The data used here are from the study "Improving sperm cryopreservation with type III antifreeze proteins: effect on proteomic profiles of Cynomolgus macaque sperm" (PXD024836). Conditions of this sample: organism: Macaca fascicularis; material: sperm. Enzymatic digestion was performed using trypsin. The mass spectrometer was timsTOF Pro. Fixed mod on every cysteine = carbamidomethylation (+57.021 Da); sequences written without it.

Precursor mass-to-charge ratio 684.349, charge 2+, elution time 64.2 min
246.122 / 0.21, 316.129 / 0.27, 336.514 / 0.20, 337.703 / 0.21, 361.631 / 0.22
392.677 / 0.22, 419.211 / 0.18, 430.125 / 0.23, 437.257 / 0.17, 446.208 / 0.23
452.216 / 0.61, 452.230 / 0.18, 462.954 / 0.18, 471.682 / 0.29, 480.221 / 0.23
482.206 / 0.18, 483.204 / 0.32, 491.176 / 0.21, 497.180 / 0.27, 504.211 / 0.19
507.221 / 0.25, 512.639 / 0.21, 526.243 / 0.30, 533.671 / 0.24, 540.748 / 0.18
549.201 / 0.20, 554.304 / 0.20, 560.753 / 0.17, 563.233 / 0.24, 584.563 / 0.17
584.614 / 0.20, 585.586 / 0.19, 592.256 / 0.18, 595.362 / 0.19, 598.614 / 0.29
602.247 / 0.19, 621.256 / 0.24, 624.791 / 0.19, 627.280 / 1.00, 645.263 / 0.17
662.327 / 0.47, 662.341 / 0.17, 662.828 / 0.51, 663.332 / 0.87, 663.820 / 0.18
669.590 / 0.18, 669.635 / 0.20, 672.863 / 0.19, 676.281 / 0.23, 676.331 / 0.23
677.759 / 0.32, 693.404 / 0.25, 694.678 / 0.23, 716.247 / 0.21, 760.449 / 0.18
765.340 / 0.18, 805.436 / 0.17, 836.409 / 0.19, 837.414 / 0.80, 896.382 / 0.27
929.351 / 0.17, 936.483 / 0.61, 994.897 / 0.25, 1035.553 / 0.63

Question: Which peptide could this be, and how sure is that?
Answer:
#1 LNDHFPLVVWQ [good, 95%]

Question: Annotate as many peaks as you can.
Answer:
316.129 → y2-17
419.211 → b7^2
480.221 → b4
627.280 → b5
837.414 → b7
936.483 → b8
1035.553 → b9

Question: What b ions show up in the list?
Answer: b4, b5, b7, b8 and b9.

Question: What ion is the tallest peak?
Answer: The signal at m/z 627.280 corresponds to b5, namely the first 5 residues (LNDHF), charge 1+.

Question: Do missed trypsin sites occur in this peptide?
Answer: No missed sites.